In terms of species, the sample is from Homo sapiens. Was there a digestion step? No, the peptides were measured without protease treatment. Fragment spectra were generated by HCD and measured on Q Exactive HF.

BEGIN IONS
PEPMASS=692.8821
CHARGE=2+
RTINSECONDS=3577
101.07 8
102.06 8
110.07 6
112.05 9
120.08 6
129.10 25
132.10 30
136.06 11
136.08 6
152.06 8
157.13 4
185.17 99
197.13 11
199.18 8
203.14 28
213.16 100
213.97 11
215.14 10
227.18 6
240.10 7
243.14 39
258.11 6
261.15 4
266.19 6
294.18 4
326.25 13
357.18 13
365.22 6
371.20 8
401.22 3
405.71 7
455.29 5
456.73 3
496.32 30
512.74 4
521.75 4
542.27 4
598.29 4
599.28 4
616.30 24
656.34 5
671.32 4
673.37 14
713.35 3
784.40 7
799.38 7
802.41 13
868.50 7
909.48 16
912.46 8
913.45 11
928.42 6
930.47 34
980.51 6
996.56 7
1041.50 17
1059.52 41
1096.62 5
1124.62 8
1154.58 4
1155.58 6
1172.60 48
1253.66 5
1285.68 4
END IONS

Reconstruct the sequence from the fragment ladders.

Precursor neutral mass is 1383.750 Da (m/z 692.8821, charge state 2+).

y ladder (C-terminus first), start = water + proton (19.018):
y1 132.10: +113.08 = L/I
y2 261.15: +129.05 = E
y? 673.37: +412.22 = a gap, left open
y? 802.41: +129.04 = E
y? 930.47: +128.06 = Q
y? 1059.52: +129.05 = E
y? 1172.60: +113.08 = L/I
y? 1285.68: +113.08 = L/I
From the last y ion up to MH+: 99.08 = V

b series (read from the N-terminus; start 1.007, a proton):
b2 213.16: +212.15 = a gap, perhaps L/I + V
b3 326.25: +113.09 = L/I
b4 455.29: +129.04 = E
b? 868.50: +413.21 = a gap, left open
b? 996.56: +128.06 = Q
b? 1124.62: +128.06 = Q
b? 1253.66: +129.04 = E
From the end of the b ladder to the whole peptide (MH+, less water): 113.09 = L/I

Across the two ladders, b 868.50 to the complement of y 673.37: 156.11 = R

Calculated mass 1383.736 Da; matched peptide VLLEQERQQEI. Telling L from I takes more than these masses.

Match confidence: confident
Fragment assignments: 213.16 b2, 185.17 a2, 1172.60 y9, 1059.52 y8, 243.14 y2-H2O, 930.47 y7, 132.10 y1, 1041.50 y8-H2O, 673.37 y5, 802.41 y6, 326.25 b3, 913.45 y7-NH3, 101.07 imm Q, 371.20 y3-H2O, 199.18 int. LL-CO, 102.06 imm E, 912.46 y7-H2O, 1124.62 b9, 996.56 b8, 868.50 b7, 240.10 int. EQ-H2O, 784.40 y6-H2O, 227.18 int. LL, 258.11 int. EQ, 1155.58 y9-NH3, 455.29 b4, 1096.62 a9, 656.34 y5-NH3, 1253.66 b10, 1285.68 y10, 1154.58 y9-H2O, 261.15 y2, 542.27 int. QERQ, 521.75 y8-NH3++, 456.73 y7-H2O++